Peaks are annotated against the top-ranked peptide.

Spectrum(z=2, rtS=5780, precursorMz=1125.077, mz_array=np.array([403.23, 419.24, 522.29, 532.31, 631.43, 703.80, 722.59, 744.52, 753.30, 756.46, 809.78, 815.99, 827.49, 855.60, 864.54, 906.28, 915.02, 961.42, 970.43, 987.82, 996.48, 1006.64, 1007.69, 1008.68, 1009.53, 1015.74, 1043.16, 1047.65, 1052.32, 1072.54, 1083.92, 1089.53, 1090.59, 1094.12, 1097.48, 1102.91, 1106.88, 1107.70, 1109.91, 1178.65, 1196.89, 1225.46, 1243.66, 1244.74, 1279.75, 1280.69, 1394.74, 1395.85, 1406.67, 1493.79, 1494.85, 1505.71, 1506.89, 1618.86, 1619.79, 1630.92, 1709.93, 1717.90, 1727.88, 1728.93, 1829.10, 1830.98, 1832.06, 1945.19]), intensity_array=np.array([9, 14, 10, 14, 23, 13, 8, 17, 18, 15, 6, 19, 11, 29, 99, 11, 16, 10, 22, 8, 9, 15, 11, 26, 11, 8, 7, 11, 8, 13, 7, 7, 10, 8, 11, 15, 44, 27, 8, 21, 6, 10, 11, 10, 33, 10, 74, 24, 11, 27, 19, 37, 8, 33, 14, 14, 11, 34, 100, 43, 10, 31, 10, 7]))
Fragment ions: 419.24 -> y4, 532.31 -> y5 +I, 631.43 -> y6 +V, 744.52 -> y7 +I, 1006.64 -> y9 +YV, 1178.65 -> y11 +GD, 1279.75 -> y12 +T, 1394.74 -> y13 +D, 1493.79 -> y14 +V, 1630.92 -> y15 +H, 815.99 -> y15^2, 1727.88 -> y16 +P, 864.54 -> y16^2, 1829.10 -> y17 +T, 915.02 -> y17^2, 996.48 -> y18^2 +Y, 522.29 -> b4, 756.46 -> b6 +PH, 970.43 -> b8 +VD, 1243.66 -> b11 +TGD, 1406.67 -> b12 +Y, 1505.71 -> b13 +V, 1618.86 -> b14 +I, 809.78 -> b14^2, 1717.90 -> b15 +V, 1830.98 -> b16 +I, 1945.19 -> b17 +N, 1008.68 -> b18^2 +A, 1052.32 -> b19^2 +S, 1709.93 -> y16-18, 403.23 -> b3-18, 1043.16 -> b19-18^2, 827.49 -> a7, 855.60 -> b7 or y16-18^2, 1007.69 -> y9 isotope, 1244.74 -> b11 isotope, 1280.69 -> y12 isotope, 1395.85 -> y13 isotope, 1494.85 -> y14 isotope, 1506.89 -> b13 isotope, 1619.79 -> b14 isotope, 1728.93 -> y16 isotope, 1832.06 -> b16 isotope
Proposed sequence: [+57.0215]-VTYTPHVDTGDYVIVINASK
Conf.: fair, 65%
Next best: other [speculative, 35%]

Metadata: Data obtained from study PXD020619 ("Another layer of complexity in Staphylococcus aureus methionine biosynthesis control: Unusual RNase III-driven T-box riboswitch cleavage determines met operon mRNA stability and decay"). Source species: Staphylococcus aureus subsp. aureus str. Newman. Experimental condition: strain: Newman; material: cells; medium: chemically defined medium without methionine; treatment: methionine addition after methionine deprivation; dose: 10 mM methionine; time: 60 min after methionine addition; method: Orbitrap Elite, label-free. Digestion protease: trypsin. Precursors were fragmented using CID. MS2 resolution: low (0.5 m/z tolerance).